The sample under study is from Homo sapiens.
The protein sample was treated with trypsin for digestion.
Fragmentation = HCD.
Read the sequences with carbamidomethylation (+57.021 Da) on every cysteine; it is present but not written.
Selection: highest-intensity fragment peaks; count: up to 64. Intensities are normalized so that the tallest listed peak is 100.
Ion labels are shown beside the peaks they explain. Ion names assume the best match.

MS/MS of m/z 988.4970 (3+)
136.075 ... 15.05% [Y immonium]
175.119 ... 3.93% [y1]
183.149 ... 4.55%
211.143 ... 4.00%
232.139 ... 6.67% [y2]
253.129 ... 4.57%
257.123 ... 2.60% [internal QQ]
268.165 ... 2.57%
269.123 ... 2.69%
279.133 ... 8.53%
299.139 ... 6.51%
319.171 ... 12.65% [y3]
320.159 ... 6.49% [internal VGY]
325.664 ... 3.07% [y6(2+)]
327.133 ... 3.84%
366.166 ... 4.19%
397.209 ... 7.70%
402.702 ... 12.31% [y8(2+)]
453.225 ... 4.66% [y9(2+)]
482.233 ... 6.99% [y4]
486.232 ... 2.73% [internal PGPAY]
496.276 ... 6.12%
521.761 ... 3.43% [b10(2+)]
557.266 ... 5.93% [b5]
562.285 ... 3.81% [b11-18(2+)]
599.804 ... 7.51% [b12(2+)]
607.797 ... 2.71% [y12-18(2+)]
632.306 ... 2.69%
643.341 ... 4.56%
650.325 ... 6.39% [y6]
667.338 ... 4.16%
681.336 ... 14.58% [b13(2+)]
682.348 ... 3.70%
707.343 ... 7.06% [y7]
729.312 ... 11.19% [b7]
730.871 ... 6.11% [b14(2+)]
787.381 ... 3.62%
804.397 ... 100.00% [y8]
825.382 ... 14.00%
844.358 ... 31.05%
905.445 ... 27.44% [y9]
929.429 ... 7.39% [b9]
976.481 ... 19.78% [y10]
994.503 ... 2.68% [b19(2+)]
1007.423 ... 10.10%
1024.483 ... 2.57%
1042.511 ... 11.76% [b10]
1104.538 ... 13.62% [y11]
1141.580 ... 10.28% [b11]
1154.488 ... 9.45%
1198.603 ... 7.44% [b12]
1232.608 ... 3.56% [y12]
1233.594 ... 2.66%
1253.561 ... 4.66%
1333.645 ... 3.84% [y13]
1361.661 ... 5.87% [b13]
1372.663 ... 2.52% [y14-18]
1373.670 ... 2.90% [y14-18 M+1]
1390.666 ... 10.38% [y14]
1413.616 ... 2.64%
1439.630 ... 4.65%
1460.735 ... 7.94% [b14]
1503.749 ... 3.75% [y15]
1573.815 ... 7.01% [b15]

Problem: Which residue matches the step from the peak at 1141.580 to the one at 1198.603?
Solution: Taking the difference yields 57.023, in agreement with glycine (G), residue mass 57.021.

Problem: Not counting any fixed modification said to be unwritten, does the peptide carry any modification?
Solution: Yes, it carries deamidation on N7.

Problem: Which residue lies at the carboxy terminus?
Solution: Arginine (R)

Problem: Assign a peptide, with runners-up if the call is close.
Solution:
* GERVDGN[+0.9840]SLIVGYVIGTQQATPGPAYSGR (prob. 99%)

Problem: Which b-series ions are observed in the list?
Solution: b5, b7, b9, b10, b11, b12, b13, b14, b15 and b19.

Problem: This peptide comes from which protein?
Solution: Cell adhesion molecule CEACAM6 (CEACAM6, P40199), residues 70 to 98.

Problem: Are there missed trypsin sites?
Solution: 1: after R3.

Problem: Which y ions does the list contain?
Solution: y1, y2, y3, y4, y6, y7, y8, y9, y10, y11, y12, y13, y14 and y15.